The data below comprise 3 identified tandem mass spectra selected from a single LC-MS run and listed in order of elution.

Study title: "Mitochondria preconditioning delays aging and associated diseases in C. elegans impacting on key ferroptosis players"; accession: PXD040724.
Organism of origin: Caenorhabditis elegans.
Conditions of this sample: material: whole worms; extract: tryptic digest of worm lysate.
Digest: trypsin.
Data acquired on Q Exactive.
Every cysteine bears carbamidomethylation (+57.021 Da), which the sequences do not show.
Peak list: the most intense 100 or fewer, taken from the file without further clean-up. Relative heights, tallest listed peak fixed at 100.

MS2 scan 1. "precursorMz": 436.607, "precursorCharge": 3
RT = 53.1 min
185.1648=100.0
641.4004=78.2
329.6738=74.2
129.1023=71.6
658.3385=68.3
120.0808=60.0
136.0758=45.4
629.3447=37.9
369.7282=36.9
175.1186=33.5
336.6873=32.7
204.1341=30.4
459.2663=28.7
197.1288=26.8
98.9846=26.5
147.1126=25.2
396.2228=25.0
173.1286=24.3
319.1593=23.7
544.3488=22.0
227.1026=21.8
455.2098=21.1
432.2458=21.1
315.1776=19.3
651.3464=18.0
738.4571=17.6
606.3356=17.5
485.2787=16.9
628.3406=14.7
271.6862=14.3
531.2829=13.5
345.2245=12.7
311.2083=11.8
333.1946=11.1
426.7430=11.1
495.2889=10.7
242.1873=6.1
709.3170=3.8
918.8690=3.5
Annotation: 147.1126: y1, 544.3488: y5, 641.4004: y6, 738.4571: y7, 369.7282: y7++, 242.1873: b2, 129.1023: y1-H2O
Likeliest peptide: LKQSLPPGIQVK
Assignment confidence: good
Source protein: Large ribosomal subunit protein eL38 (rpl-38, O17570)
Residues: 56-67
Taxon: Caenorhabditis elegans
Stretches of unproven order: L1-K2, Q3-L5, G8-V11

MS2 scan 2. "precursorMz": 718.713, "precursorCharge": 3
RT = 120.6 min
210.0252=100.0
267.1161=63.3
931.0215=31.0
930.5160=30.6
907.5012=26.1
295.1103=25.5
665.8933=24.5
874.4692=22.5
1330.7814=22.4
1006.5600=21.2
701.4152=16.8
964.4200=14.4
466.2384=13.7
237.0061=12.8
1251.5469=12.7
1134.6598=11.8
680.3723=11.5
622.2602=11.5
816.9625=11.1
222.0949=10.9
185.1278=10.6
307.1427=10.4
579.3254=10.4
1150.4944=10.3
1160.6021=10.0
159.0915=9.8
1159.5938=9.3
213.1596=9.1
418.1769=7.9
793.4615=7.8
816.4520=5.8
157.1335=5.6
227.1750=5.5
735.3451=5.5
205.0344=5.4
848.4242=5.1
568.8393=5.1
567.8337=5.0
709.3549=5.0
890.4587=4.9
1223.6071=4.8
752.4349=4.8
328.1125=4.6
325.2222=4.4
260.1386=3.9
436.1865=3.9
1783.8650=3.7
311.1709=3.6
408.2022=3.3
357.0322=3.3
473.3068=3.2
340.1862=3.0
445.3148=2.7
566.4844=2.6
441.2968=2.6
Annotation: 466.2384: y4, 579.3254: y5, 680.3723: y6, 793.4615: y7, 907.5012: y8, 1006.5600: y9, 1134.6598: y10, 567.8337: y10++, 1330.7814: y12, 665.8933: y12++, 701.4152: y13++, 816.4520: y15++, 930.5160: y17++, 295.1103: b2, 408.2022: b3, 890.4587: y8-NH3, 267.1161: a2, 325.2222: internal PVK, 931.0215: y17++ iso1
Likeliest peptide: MYLDETAPVKVNLTIGAYR
Assignment confidence: firm
Source protein: Aspartate aminotransferase, cytoplasmic (got-1.2, Q22067)
Residues: 21-39
Taxon: Caenorhabditis elegans
Stretches of unproven order: M1-Y2, E5-T6, P8-V9, G16-R19
Likely interfering peptide: IATWNDLWECK (2+, m/z 718.34): 185.1278: b2, 307.1427: y2, 436.1865: y3, 622.2602: y4, 735.3451: y5, 964.4200: y7, 1150.4944: y8, 1251.5469: y9

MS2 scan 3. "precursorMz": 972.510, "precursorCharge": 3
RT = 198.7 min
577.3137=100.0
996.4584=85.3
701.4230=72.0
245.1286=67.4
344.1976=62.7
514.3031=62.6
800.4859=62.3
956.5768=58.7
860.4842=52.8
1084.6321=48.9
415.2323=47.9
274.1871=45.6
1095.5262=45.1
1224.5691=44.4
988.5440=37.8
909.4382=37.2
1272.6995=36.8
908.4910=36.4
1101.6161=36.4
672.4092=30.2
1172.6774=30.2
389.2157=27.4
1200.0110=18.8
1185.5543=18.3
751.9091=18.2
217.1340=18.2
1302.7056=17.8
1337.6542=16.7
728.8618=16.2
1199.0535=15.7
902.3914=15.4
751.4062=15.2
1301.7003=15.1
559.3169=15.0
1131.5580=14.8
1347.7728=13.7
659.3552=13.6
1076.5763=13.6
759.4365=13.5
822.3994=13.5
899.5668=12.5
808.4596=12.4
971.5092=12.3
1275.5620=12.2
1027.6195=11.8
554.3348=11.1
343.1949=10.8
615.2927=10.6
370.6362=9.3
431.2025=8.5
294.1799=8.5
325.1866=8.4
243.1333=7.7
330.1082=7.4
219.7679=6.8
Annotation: 701.4230: y7, 800.4859: y8, 899.5668: y9, 956.5768: y10, 1027.6195: y11, 514.3031: y11++, 1084.6321: y12, 343.1949: b4, 325.1866: b4-H2O
Likeliest peptide: VVSGVSYTCLYNLLDFGAGVVPVTAVSK
Assignment confidence: good
Source protein: Fatty acid amide hydrolase 1 (faah-1, Q17449)
Residues: 485-512
Taxon: Caenorhabditis elegans
Stretches of unproven order: V1-G4, V5-F16, P22-K28